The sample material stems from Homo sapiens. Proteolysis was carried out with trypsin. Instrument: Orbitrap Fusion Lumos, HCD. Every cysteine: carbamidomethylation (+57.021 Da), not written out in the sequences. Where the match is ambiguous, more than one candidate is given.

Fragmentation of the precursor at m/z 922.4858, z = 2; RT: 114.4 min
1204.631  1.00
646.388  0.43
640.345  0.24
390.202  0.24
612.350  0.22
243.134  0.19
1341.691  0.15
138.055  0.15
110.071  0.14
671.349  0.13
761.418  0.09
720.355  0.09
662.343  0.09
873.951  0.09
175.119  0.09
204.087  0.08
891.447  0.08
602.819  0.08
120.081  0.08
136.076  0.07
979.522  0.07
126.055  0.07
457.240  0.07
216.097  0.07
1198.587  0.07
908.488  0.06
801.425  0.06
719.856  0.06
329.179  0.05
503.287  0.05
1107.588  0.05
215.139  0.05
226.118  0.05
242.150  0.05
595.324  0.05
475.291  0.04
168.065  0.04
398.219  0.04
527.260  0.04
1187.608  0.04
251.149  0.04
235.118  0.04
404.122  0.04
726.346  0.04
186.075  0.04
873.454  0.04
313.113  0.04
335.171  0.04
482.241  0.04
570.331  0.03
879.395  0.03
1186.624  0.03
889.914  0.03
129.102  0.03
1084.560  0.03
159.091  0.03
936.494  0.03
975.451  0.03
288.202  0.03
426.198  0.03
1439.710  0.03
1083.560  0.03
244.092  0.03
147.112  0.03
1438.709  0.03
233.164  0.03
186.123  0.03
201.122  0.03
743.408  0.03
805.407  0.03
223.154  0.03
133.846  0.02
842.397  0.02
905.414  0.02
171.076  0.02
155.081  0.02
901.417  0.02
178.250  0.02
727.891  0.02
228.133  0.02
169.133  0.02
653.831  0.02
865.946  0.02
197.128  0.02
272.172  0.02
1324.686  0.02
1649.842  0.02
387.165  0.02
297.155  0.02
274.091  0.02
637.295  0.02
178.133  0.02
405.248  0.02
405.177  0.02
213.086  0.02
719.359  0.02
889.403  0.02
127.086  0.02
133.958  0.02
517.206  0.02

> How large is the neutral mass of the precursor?
1842.957 Da, which is the difference m/z − 1.00728 multiplied by 2.

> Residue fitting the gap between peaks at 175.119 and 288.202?
Observed difference: 113.083. Matching residue: leucine or isoleucine (L/I). Residue mass: 113.084.

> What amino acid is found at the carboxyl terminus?
Arginine, symbol R.

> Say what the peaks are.
110.071 imm. H, 120.081 imm. F, 175.119 y1+, 201.122 int SL, 215.139 a2+, 223.154 int IH-CO, 226.118 int PQ, 235.118 int HP, 243.134 b2+, 251.149 int IH, 288.202 y2+, 297.155 int PQA, 390.202 b3+, 398.219 int FIH, 475.291 a4+, 503.287 b4+, 527.260 int EFIH, 602.819 y11++, 612.350 a5+, 640.345 b5+, 646.388 y6+, 662.343 y12-H2O++, 671.349 y12++, 727.891 y13++, 743.408 y7-H2O+, 761.418 y7+, 801.425 y14++, 865.946 y15++, 908.488 y8+, 936.494 b8+, 979.522 y9+, 1083.560 b9+, 1084.560 b9+ iso1, 1107.588 y10+, 1186.624 y11-H2O+, 1187.608 y11-NH3+, 1198.587 b10+, 1204.631 y11+, 1341.691 y12+

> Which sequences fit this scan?
#1 IEFIHPQAFN[+0.9840]GLTSLR: near certain, 99%

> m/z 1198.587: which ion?
The peak at m/z 1198.587 is b10+: the first 10 residues (IEFIHPQAFN), charge 1+.

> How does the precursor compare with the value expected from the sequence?
Taking 922.4887 as the calculated m/z, the error equals -3.1 ppm.

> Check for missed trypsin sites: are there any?
None present.

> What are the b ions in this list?
b2, b3, b4, b5, b8, b9 and b10.